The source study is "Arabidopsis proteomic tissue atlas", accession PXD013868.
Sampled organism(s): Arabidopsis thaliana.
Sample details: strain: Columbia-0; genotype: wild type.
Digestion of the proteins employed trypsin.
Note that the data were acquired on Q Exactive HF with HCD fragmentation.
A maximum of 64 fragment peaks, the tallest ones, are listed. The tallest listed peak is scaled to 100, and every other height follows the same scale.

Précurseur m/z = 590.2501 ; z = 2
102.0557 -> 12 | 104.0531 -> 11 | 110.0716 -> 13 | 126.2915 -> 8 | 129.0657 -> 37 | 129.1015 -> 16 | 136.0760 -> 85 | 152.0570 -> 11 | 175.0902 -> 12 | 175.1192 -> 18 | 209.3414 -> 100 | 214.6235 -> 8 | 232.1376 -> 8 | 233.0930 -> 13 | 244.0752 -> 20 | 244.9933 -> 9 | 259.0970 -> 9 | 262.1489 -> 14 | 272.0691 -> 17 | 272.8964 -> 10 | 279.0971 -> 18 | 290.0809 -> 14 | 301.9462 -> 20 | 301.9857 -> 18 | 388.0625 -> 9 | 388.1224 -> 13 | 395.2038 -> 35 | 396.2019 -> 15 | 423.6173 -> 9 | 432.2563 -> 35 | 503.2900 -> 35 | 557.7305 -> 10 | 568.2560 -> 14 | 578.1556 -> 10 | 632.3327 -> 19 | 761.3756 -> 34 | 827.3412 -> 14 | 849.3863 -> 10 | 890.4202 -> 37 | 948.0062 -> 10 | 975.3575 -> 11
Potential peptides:
1. EC(cam)EEEAGISR, 99%
Calculated monoisotopic mass: 1178.4874 Da | Precursor error: -1.5 ppm | Matched intensity: 28% | Bond coverage: 7 of 9 | Residues the ladder does not order: E1-C2, G7-I8
Peak labels: 102.0557 = a1 | 175.1192 = y1 | 262.1489 = y2 | 272.0691 = b2-H2O | 290.0809 = b2 | 432.2563 = y4 | 503.2900 = y5 | 632.3327 = y6 | 761.3756 = y7 | 890.4202 = y8